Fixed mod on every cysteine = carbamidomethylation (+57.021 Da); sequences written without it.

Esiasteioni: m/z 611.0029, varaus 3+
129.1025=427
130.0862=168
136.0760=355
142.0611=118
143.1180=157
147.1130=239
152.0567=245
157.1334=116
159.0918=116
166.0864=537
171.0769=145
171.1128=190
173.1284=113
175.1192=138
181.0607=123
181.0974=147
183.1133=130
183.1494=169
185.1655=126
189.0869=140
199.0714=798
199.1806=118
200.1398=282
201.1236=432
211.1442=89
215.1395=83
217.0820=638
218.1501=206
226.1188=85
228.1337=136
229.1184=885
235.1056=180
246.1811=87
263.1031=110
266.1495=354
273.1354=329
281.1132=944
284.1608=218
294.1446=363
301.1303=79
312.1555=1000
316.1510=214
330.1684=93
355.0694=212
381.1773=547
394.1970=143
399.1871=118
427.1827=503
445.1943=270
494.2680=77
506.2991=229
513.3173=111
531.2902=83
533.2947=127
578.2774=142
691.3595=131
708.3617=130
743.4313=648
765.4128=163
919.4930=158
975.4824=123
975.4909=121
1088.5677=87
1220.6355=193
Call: TPDKLQQAALPIVSEAK with a sodium ion in place of a proton (+21.982 Da); the site is not settled
Estimated confidence: 40%
Other contenders: anything else - 60%
Ions assigned: 129.1025 [y_1-H2O], 130.0862 [y_1-NH3], 147.1130 [y_1], 171.1128 [a_2], 181.0974 [b_2-H2O], 200.1398 [y_2-H2O], 201.1236 [y_2-NH3], 218.1501 [y_2], 330.1684 [y_3-NH3], 533.2947 [y_5], 743.4313 [y_7], 975.4909 [b_9], 1088.5677 [b_10]

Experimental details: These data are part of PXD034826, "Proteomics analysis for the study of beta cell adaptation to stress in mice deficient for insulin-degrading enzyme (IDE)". Sample source (organism): Mus musculus. Conditions of this sample: strain: NOD; material: pancreatic islets. Peptides were generated by digestion with trypsin. The instrument was timsTOF. Fragments with a clear isotope pattern were recalculated as singly charged ions.